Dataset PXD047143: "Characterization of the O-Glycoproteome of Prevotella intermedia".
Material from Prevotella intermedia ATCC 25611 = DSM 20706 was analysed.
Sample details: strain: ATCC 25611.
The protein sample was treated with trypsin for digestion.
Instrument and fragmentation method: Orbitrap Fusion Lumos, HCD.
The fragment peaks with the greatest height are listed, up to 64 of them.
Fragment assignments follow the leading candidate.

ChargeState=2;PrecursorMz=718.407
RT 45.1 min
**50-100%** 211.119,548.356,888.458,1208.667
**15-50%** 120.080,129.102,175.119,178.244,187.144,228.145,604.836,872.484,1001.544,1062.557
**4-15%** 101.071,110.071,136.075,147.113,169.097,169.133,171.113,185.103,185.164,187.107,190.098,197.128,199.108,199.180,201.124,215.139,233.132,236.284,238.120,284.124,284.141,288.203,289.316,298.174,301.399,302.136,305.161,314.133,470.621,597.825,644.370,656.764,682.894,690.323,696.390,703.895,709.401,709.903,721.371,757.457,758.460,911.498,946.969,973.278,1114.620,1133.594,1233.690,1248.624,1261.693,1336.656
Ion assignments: 175.119 = y1 +R; 548.356 = y4 +ILF; 911.498 = y7 +TFD; 1208.667 = y10 +PSI; 604.836 = y10 2+; 682.894 = y11 2+ +R; 228.145 = b2 +AR; 888.458 = b8; 1001.544 = b9 +I; 1114.620 = b10 +L; 1261.693 = b11 +F; 305.161 = y2-NH3; 211.119 = b2-NH3; 709.401 = prec-H2O 2+; 187.144 = int(IT-CO); 197.128 = int(IT-H2O); 201.124 = int(SI); 215.139 = int(IT); 298.174 = int(PSI); 120.080 = Imm-F; 709.903 = prec-H2O 2+ isotope
ID: ARPSITFDILFR
Probability correct: 0.99
Also possible: none close
Intensity explained: 62%
Cleavages seen: 7 of 11
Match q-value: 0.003
Observed mass: 1434.799 Da
Cleavage: one end was not made by the enzyme